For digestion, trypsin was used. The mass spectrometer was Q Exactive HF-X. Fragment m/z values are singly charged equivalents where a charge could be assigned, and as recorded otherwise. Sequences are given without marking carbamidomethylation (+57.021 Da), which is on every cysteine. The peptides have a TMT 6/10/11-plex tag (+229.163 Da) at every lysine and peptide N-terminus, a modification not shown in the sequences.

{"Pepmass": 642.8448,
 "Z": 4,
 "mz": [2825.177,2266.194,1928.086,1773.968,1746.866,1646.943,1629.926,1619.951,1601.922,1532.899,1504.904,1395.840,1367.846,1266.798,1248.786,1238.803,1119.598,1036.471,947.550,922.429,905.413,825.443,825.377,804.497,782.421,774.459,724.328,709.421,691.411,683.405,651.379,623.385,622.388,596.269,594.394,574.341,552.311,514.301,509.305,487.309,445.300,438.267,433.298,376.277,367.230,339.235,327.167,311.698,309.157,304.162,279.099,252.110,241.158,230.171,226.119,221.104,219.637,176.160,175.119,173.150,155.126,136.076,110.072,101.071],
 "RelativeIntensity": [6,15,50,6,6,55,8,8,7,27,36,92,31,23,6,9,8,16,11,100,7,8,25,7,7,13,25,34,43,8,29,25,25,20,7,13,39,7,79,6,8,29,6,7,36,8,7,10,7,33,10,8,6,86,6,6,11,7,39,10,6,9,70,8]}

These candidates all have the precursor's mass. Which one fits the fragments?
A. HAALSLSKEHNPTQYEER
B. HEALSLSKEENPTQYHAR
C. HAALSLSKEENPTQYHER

A

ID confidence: 99%
Ions assigned: y7 = 922.429; b9 = 1395.840; cleaved tag = 230.171; b3 = 509.305; Imm-H = 110.072; b11 = 1646.943; b5-H2O = 691.411; y1 = 175.119; a10 = 1504.904; b1 = 367.230; b5 = 709.421; y2 = 304.162; a9 = 1367.846; b2 = 438.267; b10 = 1532.899; y5 = 724.328; y6 = 825.377; b4 = 622.388; b8 = 1266.798; y4 = 596.269; y8 = 1036.471; int(SKE) = 574.341; b2++ = 219.637; b4++ = 311.698; Imm-Y = 136.076; a8 = 1238.803; int(HN) = 252.110; b11-NH3 = 1629.926; int(SK) = 445.300; a1 = 339.235; Imm-Q = 101.071; a4 = 594.394; int(PTQ) = 327.167; b6-H2O = 804.497; int(PTQ-H2O) = 309.157; b8-H2O = 1248.786; y12 = 1746.866; int(KE) = 487.309